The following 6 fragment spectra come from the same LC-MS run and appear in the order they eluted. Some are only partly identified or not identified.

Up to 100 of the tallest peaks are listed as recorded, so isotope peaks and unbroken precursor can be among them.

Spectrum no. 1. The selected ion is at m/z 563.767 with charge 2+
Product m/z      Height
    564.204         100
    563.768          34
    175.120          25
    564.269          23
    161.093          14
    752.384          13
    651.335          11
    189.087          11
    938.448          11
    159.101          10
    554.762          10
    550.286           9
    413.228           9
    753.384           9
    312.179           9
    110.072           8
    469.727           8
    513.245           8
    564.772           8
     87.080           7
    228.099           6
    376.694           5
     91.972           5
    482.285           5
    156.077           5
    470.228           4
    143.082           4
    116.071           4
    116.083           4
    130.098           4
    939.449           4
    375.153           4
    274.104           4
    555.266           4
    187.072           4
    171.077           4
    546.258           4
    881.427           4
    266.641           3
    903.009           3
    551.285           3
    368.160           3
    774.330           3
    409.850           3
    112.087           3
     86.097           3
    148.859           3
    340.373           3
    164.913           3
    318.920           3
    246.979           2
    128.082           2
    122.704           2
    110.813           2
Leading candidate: TSGETTHTHR
Reliability: 0.99
Could also be: none in contention
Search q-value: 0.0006 | Taxon: Homo sapiens | Measured neutral mass: 1125.519 Da | Residues the ladder does not order: none
Labelled peaks:
mz,ion
563.77,precursor++
175.12,y1
564.27,precursor++ isotope
161.09,a2
752.38,y6
651.34,y5
189.09,b2
938.45,y8
554.76,precursor-H2O++
550.29,y4
413.23,y3
753.38,y6 isotope
312.18,y2
110.07,H immonium
469.73,y8++
513.25,y9++
564.77,precursor++ 2nd isotope
228.10,b3-H2O
376.69,y6++
470.23,y8++ isotope
939.45,y8 isotope
375.15,b4
274.10,internal SGE
555.27,precursor-H2O++ isotope
187.07,internal GE
171.08,b2-H2O
881.43,y7
551.29,y4 isotope
112.09,R-NH3 immonium

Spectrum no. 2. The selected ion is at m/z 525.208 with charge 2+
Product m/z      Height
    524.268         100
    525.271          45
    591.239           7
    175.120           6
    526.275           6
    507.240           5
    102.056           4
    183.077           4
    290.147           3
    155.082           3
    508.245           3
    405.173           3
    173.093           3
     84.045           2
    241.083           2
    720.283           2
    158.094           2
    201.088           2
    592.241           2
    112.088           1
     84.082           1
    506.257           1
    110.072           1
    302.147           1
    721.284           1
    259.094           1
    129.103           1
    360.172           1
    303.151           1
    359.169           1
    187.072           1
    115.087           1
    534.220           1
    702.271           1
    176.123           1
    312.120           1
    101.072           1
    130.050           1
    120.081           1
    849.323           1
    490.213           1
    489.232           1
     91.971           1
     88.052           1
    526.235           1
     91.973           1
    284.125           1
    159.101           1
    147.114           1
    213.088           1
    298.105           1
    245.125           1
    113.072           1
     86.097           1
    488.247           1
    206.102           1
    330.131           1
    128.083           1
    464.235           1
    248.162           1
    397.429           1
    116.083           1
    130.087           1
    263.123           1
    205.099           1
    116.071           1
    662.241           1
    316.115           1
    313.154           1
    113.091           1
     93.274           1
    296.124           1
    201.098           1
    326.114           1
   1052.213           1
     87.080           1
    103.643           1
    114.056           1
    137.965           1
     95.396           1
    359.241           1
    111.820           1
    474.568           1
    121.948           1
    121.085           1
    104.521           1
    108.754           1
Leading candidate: EAEEGEDDR
Reliability: 0.99
Could also be: none in contention
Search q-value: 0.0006 | Measured neutral mass: 1048.401 Da | Residues the ladder does not order: E1-A2
Labelled peaks:
mz,ion
591.24,y5
175.12,y1
102.06,a1
183.08,b2-H2O
290.15,y2
405.17,y3
173.09,a2
84.05,E-H2O immonium
241.08,internal EE-H2O
720.28,y6
158.09,y1-NH3
201.09,b2
592.24,y5 isotope
112.09,R-NH3 immonium
721.28,y6 isotope
259.09,internal EE
187.07,internal EG
534.22,y4
702.27,y6-H2O
176.12,y1 isotope
312.12,b3-H2O
849.32,y7
298.11,internal EEG-H2O
330.13,b3
316.12,internal EEG
296.12,y5++

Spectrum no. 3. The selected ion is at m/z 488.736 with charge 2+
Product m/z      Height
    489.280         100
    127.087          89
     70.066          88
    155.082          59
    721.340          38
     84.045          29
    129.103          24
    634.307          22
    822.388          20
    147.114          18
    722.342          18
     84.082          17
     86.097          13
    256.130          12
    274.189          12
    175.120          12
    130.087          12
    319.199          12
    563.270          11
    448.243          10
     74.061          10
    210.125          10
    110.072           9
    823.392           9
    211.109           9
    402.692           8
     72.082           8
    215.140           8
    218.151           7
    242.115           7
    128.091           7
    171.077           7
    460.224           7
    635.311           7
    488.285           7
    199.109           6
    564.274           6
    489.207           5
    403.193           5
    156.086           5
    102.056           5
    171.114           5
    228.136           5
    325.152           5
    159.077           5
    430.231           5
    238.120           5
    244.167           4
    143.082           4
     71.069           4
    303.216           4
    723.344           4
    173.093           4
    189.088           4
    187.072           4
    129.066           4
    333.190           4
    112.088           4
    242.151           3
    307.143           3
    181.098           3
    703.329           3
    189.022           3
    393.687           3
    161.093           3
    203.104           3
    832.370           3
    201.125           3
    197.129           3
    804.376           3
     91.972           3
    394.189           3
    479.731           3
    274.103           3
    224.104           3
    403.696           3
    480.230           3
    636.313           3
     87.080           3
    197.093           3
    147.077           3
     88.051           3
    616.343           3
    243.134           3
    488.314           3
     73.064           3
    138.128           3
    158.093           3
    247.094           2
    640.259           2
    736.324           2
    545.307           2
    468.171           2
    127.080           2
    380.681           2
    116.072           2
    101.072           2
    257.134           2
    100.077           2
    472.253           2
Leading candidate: GPTSADETAK
Reliability: 0.99
Could also be: none in contention
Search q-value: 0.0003 | Taxon: Homo sapiens | Measured neutral mass: 975.457 Da | Residues the ladder does not order: none
Labelled peaks:
mz,ion
127.09,a2
70.07,P immonium
155.08,b2
721.34,y7
84.05,E-H2O immonium
129.10,y1-H2O
634.31,y6
822.39,y8
147.11,y1
722.34,y7 isotope
84.08,K-NH3 immonium
256.13,b3
130.09,y1-NH3
319.20,y3
563.27,y5
448.24,y4
74.06,T immonium
823.39,y8 isotope
402.69,y8-H2O++
218.15,y2
128.09,a2 isotope
171.08,internal TS-H2O
460.22,y9++
635.31,y6 isotope
199.11,internal PT
564.27,y5 isotope
403.19,y8-H2O++ isotope
156.09,b2 isotope
102.06,E immonium
171.11,internal PT-CO
228.14,a3
325.15,b4-H2O
159.08,internal SA
430.23,y4-H2O
238.12,b3-H2O
71.07,P immonium isotope
723.34,y7 2nd isotope
173.09,internal TA
189.09,internal TS
187.07,internal AD
181.10,internal PT-H2O
703.33,y7-H2O
161.09,internal TS-CO
201.13,y2-NH3
804.38,y8-H2O
479.73,precursor-H2O++
274.10,internal SAD
403.70,y8-H2O++ 2nd isotope
480.23,precursor-H2O++ isotope
636.31,y6 2nd isotope
640.26,b7-H2O
257.13,b3 isotope

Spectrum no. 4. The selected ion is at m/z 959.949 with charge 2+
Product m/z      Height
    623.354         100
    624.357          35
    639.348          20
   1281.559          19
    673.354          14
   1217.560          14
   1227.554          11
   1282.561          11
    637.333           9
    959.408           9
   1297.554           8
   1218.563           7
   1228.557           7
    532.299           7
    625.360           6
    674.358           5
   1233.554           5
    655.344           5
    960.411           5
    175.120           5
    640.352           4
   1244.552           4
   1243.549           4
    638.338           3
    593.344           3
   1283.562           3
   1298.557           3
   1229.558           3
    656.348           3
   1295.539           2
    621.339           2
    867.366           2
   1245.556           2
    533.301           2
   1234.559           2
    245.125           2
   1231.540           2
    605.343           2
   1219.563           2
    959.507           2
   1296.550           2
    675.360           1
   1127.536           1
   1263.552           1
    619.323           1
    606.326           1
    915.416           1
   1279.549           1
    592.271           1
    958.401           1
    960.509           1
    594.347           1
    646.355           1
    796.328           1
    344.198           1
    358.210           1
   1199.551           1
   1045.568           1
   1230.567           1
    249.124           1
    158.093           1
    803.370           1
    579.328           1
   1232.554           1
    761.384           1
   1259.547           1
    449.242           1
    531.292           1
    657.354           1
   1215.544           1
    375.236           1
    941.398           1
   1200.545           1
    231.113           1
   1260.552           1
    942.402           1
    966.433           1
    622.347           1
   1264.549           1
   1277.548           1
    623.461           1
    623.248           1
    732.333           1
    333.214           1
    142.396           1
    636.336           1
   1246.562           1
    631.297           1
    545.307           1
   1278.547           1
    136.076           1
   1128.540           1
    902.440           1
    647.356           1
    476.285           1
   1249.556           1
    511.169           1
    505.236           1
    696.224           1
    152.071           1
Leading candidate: none found
Measured neutral mass: 1917.883 Da

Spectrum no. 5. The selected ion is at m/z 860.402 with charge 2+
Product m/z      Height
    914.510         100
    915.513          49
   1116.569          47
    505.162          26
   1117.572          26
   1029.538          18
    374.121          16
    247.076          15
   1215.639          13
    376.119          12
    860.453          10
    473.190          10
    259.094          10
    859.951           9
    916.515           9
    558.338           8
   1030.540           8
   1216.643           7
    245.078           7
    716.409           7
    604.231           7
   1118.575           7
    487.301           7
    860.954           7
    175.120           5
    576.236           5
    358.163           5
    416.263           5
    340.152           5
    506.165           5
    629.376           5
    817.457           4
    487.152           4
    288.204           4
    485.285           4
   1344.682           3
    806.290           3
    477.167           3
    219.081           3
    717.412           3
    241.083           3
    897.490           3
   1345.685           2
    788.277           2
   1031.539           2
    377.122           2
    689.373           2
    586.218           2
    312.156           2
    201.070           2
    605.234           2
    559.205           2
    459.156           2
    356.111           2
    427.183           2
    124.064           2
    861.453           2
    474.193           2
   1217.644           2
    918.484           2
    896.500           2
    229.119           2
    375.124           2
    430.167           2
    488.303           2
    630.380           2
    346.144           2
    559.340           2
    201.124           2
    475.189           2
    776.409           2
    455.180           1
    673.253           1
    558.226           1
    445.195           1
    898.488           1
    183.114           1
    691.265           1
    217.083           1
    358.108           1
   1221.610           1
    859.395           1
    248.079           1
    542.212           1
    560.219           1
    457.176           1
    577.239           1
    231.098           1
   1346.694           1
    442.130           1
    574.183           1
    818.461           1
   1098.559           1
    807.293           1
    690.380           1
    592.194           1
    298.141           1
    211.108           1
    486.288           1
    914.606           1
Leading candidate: MDEEVSDPTSAAAQLR
Reliability: 0.99
Could also be: none in contention
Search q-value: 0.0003 | Taxon: Homo sapiens | Measured neutral mass: 1718.789 Da | Residues the ladder does not order: M1-D2
Labelled peaks:
mz,ion
914.51,y9
915.51,y9 isotope
1116.57,y11
505.16,b4
1117.57,y11 isotope
1029.54,y10
374.12,internal DEE
247.08,b2
1215.64,y12
376.12,b3
473.19,internal DEEV
259.09,internal EE
916.52,y9 2nd isotope
558.34,y5
1030.54,y10 isotope
1216.64,y12 isotope
245.08,internal DE
716.41,y7
604.23,b5
1118.58,y11 2nd isotope
487.30,y4
175.12,y1
576.24,a5
358.16,internal EEV
416.26,y3
340.15,internal EEV-H2O
506.17,b4 isotope
629.38,y6
817.46,y8
487.15,b4-H2O
288.20,y2
1344.68,y13
806.29,b7
477.17,a4
219.08,a2
717.41,y7 isotope
241.08,internal EE-H2O
897.49,y9-NH3
1345.69,y13 isotope
788.28,b7-H2O
1031.54,y10 2nd isotope
377.12,b3 isotope
586.22,b5-H2O
605.23,b5 isotope
356.11,internal DEE-H2O
474.19,internal DEEV isotope
1217.64,y12 2nd isotope
896.50,y9-H2O
229.12,internal EV
375.12,internal DEE isotope
488.30,y4 isotope
630.38,y6 isotope
559.34,y5 isotope
201.12,internal EV-CO
673.25,b6-H2O
445.20,internal EEVS
898.49,y9-NH3 isotope
691.27,b6
217.08,internal DE-CO
358.11,b3-H2O
248.08,b2 isotope
577.24,a5 isotope
231.10,internal EE-CO
1346.69,y13 2nd isotope
818.46,y8 isotope
1098.56,y11-H2O
807.29,b7 isotope
211.11,internal EV-H2O

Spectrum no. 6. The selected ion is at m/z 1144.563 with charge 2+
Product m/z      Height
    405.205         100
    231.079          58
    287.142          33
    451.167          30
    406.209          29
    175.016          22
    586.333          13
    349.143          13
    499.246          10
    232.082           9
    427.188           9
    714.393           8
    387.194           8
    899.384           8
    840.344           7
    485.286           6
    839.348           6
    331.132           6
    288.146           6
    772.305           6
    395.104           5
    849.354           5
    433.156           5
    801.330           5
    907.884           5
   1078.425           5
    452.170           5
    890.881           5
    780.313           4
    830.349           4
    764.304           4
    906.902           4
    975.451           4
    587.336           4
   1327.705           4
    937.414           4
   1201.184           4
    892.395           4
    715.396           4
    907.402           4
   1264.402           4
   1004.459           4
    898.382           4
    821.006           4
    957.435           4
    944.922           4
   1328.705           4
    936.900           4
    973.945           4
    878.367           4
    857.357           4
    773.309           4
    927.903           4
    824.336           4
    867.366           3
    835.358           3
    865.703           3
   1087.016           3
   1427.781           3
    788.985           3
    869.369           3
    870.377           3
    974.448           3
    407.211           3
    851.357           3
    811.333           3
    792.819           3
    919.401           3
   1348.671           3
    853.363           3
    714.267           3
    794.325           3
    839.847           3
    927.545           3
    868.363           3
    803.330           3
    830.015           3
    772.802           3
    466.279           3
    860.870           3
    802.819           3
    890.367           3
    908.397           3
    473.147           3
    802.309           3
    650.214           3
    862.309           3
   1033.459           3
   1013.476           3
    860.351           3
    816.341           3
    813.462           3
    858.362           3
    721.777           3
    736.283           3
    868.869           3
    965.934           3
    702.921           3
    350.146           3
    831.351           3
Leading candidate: no confident match
Measured neutral mass: 2287.111 Da

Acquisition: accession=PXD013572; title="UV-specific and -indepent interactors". The sample originates from Homo sapiens. The study defines how the transcription-coupled repair complex (CSB, CSA, UVSSA, TFIIH) assembles on DNA damage-stalled RNA polymerase II, using isogenic knockout U2OS cells. Label-free mass spectrometry of chromatin pull-downs identified UV-specific and UV-independent interactors of UVSSA, comparing UV-irradiated with mock-treated cells in four biological replicates. The runs here are all from UV-irradiated cells. The sample: strain: U2OS Flp-In/T-REx; material: cells, chromatin-enriched fraction; treatment: UV-C irradiation; dose: 20 J/m2; time: 1 h after UV; medium: DMEM with 10% fetal bovine serum. The digest was prepared with trypsin. Instrument: Q Exactive, HCD.